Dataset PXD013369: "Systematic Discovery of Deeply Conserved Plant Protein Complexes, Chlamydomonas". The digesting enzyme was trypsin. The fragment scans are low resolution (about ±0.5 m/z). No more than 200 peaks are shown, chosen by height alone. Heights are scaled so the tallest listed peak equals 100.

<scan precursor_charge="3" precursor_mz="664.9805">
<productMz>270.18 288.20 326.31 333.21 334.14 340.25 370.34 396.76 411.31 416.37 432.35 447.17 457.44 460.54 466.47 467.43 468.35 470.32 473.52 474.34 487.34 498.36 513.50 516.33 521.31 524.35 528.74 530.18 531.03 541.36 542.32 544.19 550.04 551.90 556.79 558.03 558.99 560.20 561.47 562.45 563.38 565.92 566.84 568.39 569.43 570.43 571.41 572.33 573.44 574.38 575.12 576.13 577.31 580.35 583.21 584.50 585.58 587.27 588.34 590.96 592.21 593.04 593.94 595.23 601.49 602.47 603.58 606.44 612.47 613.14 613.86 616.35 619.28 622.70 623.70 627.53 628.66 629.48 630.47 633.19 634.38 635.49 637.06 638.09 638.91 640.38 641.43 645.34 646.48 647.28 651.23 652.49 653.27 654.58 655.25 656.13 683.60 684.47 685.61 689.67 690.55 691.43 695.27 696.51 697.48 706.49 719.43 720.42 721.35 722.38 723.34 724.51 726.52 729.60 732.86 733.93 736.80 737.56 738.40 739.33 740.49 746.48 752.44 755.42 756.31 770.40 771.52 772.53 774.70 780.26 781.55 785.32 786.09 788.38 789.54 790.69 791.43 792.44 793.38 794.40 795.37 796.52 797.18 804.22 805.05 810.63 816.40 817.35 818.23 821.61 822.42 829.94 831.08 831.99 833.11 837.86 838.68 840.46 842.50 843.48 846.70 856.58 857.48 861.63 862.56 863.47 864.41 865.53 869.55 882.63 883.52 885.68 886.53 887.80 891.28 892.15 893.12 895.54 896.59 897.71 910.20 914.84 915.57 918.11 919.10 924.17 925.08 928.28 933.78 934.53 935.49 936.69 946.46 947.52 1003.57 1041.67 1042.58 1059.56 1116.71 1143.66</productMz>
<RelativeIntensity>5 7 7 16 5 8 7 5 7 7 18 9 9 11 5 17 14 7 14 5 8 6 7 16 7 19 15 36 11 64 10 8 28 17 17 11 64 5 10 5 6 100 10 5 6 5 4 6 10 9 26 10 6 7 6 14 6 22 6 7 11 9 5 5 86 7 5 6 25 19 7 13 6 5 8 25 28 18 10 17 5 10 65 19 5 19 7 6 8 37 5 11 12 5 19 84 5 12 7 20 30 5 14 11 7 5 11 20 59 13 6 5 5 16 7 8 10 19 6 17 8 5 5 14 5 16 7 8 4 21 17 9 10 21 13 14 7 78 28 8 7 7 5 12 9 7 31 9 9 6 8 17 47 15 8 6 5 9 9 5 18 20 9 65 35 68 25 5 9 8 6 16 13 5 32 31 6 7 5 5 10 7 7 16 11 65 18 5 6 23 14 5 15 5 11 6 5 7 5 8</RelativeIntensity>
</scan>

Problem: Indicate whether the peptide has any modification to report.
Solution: Yes. The peptide carries the following: carbamidomethylation on C3 and carbamidomethylation on C13.

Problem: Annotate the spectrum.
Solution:
ion	m/z
y2	333.21
y3	432.35
y4	561.47
y5	721.35
y6	792.44
y7	863.47
y8	934.53
y9 2+	524.35
y14 3+	558.99
y15 2+	918.11
b4	447.17
b5	633.19
b6	720.42
b8	946.46
b9	1059.56
b9 2+	530.18
b10 2+	565.92
b11 2+	601.49
b12 2+	637.06
b14 2+	781.55
b15 2+	831.08
b16 2+	924.17
y4 isotope	562.45
b5 isotope	634.38
y5 isotope	722.38
y6 isotope	793.38
y7 isotope	864.41
y8 isotope	935.49
b8 isotope	947.52

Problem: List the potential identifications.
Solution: SAC[Carbamidomethyl]KWSPELAAAC[Carbamidomethyl]EVWK
How sure: very strong

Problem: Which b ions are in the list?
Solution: b4, b5, b6, b8, b9, b10, b11, b12, b14, b15 and b16.

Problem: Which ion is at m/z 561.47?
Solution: m/z: 561.47 | Ion: y4 | Description: the last 4 residues (EVWK), charge 1+

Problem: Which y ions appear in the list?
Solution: y2, y3, y4, y5, y6, y7, y8, y9, y14 and y15.